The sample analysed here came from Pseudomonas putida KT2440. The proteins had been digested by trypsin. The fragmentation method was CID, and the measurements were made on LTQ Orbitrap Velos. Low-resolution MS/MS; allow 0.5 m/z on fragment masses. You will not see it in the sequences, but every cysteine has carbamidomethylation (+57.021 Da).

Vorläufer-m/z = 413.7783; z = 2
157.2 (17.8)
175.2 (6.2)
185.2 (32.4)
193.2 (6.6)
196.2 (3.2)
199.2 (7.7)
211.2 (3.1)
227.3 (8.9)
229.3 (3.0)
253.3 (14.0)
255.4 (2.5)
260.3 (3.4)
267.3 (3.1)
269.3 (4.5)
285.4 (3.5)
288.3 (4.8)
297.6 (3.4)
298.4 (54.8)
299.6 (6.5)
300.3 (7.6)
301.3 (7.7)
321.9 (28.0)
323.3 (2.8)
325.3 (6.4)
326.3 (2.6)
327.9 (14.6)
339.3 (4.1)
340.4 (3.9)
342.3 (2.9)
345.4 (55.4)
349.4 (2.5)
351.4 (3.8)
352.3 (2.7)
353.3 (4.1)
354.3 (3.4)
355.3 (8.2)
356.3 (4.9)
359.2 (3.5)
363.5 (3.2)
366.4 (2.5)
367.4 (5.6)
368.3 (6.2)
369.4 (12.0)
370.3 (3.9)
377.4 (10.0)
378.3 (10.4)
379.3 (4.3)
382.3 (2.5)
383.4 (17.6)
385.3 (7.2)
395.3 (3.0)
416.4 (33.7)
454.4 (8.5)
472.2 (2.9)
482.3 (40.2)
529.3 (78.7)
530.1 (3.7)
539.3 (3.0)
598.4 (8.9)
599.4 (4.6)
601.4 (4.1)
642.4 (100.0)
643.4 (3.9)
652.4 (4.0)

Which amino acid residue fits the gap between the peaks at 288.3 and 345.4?
Observed difference: 57.1. Matching residue: glycine (G). Residue mass: 57.0.

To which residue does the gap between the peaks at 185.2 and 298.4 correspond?
With a residue mass of 113.1, leucine or isoleucine (L/I) matches the gap of 113.2.

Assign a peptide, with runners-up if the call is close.
  ALLLAGIR - 0.99

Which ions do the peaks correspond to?
157.2  a2 or y1-H2O
175.2  y1
185.2  b2
288.3  y2
298.4  b3
321.9  y6^2+
345.4  y3
378.3  y7^2+
383.4  a4
416.4  y4
454.4  a5
482.3  b5
529.3  y5
530.1  y5 isotope
539.3  b6
642.4  y6
643.4  y6 isotope
652.4  b7

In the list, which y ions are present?
y1, y2, y3, y4, y5, y6 and y7.

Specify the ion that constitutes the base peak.
At m/z 642.4: y6, corresponding to the last 6 residues (LLAGIR), charge 1+.

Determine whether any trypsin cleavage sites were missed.
The peptide contains none.